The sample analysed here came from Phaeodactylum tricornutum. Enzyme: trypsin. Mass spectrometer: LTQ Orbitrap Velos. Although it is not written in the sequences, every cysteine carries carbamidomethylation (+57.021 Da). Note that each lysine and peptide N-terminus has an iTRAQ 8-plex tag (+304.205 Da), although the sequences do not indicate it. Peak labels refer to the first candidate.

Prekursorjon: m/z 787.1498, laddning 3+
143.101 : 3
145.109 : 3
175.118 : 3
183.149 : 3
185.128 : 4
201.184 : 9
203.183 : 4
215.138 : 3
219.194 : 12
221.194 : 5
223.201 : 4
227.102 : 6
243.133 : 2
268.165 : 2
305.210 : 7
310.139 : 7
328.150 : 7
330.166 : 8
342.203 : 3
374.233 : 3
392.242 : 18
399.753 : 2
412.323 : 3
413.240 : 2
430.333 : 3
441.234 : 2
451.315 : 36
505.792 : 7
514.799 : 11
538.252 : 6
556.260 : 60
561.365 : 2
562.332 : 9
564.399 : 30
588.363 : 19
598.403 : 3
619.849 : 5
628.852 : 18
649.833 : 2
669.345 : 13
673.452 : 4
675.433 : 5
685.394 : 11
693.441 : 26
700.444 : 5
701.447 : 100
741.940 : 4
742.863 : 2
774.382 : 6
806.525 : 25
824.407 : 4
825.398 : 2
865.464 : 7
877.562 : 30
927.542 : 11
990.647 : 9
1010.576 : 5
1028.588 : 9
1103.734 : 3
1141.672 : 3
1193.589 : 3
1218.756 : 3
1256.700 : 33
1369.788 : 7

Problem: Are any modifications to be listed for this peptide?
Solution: Negative.

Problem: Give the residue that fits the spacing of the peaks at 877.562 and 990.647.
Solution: The match is leucine or isoleucine (L/I): gap 113.085, residue mass 113.084.

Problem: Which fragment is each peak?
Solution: internal LA = 185.128, internal TL = 215.138, internal PE = 227.102, internal LE = 243.133, cleaved tag = 305.210, internal PET-H2O = 310.139, internal PET = 328.150, internal TLD = 330.166, internal LDL = 342.203, b1 = 392.242, internal DLLA = 413.240, internal LPET = 441.234, y1 = 451.315, internal PETLD = 556.260, y2 = 564.399, b3 = 588.363, internal PETLDL = 669.345, a4 = 673.452, y3-H2O = 675.433, y3 = 693.441, b4 = 701.447, y4 = 806.525, y5 = 877.562, b6 = 927.542, y6 = 990.647, b7-H2O = 1010.576, b7 = 1028.588, y7 = 1103.734, b8 = 1141.672, y8 = 1218.756, b9 = 1256.700, b10 = 1369.788

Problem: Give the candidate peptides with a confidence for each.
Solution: SPVLPETLDLLALELK
How sure: confident

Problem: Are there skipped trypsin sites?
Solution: It has none.

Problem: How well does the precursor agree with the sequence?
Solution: Theory gives m/z 787.1485; the error is then +1.7 ppm.